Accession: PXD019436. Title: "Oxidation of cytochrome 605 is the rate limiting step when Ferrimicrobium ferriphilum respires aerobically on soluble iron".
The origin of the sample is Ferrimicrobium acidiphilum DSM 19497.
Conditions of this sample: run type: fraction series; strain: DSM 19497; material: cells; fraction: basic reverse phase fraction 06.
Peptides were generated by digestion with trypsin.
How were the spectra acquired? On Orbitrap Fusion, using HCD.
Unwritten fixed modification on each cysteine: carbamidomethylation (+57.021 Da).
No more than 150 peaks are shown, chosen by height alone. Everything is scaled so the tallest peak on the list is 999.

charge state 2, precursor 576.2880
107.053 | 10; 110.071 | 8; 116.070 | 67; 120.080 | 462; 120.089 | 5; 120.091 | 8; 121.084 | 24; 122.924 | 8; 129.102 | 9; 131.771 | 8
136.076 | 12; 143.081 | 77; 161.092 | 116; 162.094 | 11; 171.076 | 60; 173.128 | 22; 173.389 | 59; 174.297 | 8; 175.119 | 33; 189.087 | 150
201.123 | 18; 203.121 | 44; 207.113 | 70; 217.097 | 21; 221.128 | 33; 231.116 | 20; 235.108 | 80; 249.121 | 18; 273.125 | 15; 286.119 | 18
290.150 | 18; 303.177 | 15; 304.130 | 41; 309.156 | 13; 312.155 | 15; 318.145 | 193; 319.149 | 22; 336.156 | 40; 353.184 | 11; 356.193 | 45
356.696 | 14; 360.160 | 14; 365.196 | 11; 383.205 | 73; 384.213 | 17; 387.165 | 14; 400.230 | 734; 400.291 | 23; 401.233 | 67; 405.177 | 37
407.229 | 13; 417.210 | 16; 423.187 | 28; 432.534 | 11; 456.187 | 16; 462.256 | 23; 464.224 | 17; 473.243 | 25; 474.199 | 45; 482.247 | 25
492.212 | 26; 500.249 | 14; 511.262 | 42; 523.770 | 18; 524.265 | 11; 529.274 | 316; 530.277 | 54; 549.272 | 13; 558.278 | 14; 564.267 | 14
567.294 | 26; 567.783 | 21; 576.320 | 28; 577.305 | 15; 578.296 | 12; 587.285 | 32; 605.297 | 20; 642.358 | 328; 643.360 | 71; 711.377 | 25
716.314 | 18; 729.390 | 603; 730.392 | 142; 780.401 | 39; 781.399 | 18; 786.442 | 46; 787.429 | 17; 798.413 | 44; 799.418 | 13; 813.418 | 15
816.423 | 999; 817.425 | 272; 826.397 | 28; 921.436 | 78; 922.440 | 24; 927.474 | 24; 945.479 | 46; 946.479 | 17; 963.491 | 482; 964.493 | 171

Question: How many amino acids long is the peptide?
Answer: The peptide has 11 residues.

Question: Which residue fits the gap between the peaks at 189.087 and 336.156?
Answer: Between the peaks lies a gap of 147.069, matching phenylalanine (F), for which the residue mass is 147.068.

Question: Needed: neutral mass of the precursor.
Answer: With 1.00728 as the proton mass, (m/z − 1.00728) × 2 = 1150.561 Da.

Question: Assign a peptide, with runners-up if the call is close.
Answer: STFSSLEPGAR
Confidence in the match: very high

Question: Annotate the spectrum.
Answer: y1 175.119 | y3 303.177 | y4 400.230 | y5 529.274 | y6 642.358 | y7 729.390 | y7^2 365.196 | y8 816.423 | y9 963.491 | y9^2 482.247 | b2 189.087 | b3 336.156 | b4 423.187 | y4-NH3 383.205 | y5-H2O 511.262 | y7-H2O 711.377 | y7-H2O^2 356.193 | y8-H2O 798.413 | y9-H2O 945.479 | y9-H2O^2 473.243 | y10-H2O^2 523.770 | y10-NH3^2 524.265 | b2-H2O 171.076 | b3-H2O 318.145 | b4-H2O 405.177 | b5-H2O 492.212 | b6-H2O 605.297 | a2 161.092 | int SL-CO 173.128 | int SL 201.123 | int FS-CO 207.113 | int FS-H2O 217.097 | int TF-CO 221.128 | int FS 235.108 | int TF 249.121 | F immonium 120.080 | F immonium M+1 121.084 | a2 M+1 162.094 | b3-H2O M+1 319.149 | y7-H2O^2 M+1 356.696 | y4 M+1 401.233 | y5 M+1 530.277 | y6 M+1 643.360 | y7 M+1 730.392 | y8-H2O M+1 799.418 | y8 M+1 817.425 | y9-H2O M+1 946.479 | y9 M+1 964.493

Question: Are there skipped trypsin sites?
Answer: Count: 0.

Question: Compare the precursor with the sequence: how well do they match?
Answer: The theoretical value, m/z 576.2882, yields a relative error of -0.4 ppm.

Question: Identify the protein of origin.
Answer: Riboflavin synthase (ribE, A0A0D8FTR9), residues 67 to 77.